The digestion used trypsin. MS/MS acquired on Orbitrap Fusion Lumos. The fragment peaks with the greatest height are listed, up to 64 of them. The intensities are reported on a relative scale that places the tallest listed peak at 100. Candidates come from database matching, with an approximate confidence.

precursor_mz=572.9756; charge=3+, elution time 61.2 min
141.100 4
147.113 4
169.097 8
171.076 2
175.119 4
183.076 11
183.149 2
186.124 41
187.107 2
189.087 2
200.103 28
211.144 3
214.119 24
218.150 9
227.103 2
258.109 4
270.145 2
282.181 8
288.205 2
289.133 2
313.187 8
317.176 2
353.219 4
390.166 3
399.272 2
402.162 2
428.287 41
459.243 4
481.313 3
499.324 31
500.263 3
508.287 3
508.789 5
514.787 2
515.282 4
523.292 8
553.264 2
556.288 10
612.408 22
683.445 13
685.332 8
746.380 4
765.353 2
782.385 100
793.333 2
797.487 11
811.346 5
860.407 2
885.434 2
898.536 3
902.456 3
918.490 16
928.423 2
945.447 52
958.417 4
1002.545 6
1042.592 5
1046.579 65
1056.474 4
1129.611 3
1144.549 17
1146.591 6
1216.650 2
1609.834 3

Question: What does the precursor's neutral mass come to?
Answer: The neutral mass is 1715.905 Da, from (m/z − 1.00728) × 3.

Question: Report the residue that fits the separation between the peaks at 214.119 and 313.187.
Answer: The gap is 99.068, which matches valine (V), residue mass 99.068.

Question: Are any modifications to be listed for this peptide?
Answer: No reportable modification.

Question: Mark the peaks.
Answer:
ion	m/z
y1	147.113
a2	186.124
b2	214.119
y2	218.150
IAP internal	282.181
b3	313.187
AIAP internal	353.219
y4	428.287
y5	499.324
y6	612.408
y7	683.445
y8	797.487
y9	898.536
y11	1042.592
y13	1216.650

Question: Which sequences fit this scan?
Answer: NVVSTSSGSTNAIAPLAK
Confidence: very strong
Probable second peptide in the scan: AQYPEYFAR, 2+, precursor 572.77. Ions: y1 175.119, b2 200.103, y4 556.288, y5 685.332, y6 782.385, y7 945.447